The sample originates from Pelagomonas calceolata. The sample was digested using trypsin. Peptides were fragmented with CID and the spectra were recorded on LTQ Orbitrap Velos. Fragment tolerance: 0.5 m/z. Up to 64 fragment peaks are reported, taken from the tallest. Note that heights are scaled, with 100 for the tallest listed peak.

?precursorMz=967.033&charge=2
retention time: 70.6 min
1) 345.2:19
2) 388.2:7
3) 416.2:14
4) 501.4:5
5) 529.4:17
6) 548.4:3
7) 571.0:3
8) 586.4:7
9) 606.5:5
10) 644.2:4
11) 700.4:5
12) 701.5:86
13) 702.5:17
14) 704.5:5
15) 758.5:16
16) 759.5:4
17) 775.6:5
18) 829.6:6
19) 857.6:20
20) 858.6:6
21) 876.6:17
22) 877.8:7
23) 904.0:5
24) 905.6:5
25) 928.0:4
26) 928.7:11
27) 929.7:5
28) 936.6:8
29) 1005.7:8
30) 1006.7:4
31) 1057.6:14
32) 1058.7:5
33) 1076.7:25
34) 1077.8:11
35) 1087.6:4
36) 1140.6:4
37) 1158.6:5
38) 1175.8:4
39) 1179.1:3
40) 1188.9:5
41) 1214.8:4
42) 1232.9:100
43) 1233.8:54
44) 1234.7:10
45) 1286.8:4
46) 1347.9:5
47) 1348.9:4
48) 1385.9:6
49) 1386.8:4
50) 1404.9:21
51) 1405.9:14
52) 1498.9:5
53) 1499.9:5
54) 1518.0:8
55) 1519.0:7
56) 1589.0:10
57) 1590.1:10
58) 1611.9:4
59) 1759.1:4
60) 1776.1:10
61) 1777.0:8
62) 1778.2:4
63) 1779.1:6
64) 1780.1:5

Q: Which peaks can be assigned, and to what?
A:
y4	548.4
y6 +GV	704.5
y7 +A	775.6
y8 +T	876.6
y9 +E	1005.7
y10 +A	1076.7
y11 +V	1175.8
y12 +G	1232.9
y13 +D	1347.9
y14 +G	1404.9
y15 +L	1518.0
y16 +A	1589.0
b1 +[+229.1629]-D	345.2
b2 +A	416.2
b3 +L	529.4
b4 +G	586.4
b5 +D	701.5
b6 +G	758.5
b7 +V	857.6
b8 +A	928.7
b9 +E	1057.6
b10 +T	1158.6
b12 +AG	1286.8
b13 +V	1385.9
b14 +I	1498.9
b15 +L	1611.9
b16 +F	1759.1
y12-H2O	1214.8
a2	388.2
a3	501.4
a7	829.6
b5+i	702.5
y8+i	877.8
b8+i	929.7
y9+i	1006.7
y10+i	1077.8
y12+i	1233.8
y13+i	1348.9
y14+i	1405.9
y15+i	1519.0
y16+i	1590.1

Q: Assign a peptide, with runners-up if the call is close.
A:
#1 [+229.1629]-DALGDGVAETAGVILFR, probability 0.99

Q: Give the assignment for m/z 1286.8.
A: It is b12 at m/z 1286.8: the first 12 residues (DALGDGVAETAG), charge 1+.

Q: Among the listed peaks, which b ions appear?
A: b1, b2, b3, b4, b5, b6, b7, b8, b9, b10, b12, b13, b14, b15 and b16.

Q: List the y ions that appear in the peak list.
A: y4, y6, y7, y8, y9, y10, y11, y12, y13, y14, y15 and y16.

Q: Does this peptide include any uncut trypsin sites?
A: Missed cleavages: none.